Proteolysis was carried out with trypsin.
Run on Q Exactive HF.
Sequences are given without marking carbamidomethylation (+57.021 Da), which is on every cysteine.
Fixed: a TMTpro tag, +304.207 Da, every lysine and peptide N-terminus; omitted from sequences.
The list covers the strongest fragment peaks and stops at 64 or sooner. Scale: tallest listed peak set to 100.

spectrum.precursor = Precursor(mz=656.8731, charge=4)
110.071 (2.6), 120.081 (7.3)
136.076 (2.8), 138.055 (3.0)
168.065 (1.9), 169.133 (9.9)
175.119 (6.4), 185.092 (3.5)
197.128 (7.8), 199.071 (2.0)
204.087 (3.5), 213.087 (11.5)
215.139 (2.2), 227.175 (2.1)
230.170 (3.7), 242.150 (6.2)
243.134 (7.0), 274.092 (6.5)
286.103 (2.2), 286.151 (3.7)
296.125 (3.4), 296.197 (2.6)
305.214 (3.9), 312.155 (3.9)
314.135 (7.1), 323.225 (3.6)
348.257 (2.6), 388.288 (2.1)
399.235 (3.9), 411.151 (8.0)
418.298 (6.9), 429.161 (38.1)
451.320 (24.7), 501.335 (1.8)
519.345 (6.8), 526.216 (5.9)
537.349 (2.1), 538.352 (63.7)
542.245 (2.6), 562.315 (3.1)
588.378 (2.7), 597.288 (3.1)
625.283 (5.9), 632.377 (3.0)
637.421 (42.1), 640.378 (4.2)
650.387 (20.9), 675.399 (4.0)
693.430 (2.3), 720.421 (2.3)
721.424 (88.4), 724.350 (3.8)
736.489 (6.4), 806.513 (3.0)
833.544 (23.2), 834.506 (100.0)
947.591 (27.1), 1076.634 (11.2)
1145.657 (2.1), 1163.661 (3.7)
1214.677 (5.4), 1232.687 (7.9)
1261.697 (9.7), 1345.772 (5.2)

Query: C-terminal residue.
Lysine (K).

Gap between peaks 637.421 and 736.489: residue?
They sit 99.068 apart, and that matches valine (V) (residue mass 99.068).

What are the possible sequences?
ITMALLESSLPDTDPVVSK
Match probability: 0.99

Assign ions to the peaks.
b5: 834.506
b4: 721.424
y2: 538.352
y3: 637.421
internal-PDTD: 429.161
b6: 947.591
y1: 451.320
y5: 833.544
b3: 650.387
internal-PD: 213.087
b7: 1076.634
internal-PV-28: 169.133
y9: 1261.697
b9-18: 1232.687
internal-PV: 197.128
internal-PDT: 314.135
internal-LE: 243.134
b1: 418.298
b2: 519.345
y4: 736.489
internal-PDTDPV: 625.283
internal-PDTDP: 526.216
b10-18: 1345.772
intact tag: 305.214
internal-DPV: 312.155
b8: 1163.661
internal-PD-28: 185.092
internal-PDT-18: 296.125
b3-18: 632.377
a5: 806.513
internal-PVV: 296.197
a4: 693.430
internal-LE-28: 215.139
b8-18: 1145.657
internal-LL: 227.175
b2-18: 501.335

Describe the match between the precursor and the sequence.
Calculated m/z 656.8733 implies an error of -0.3 ppm.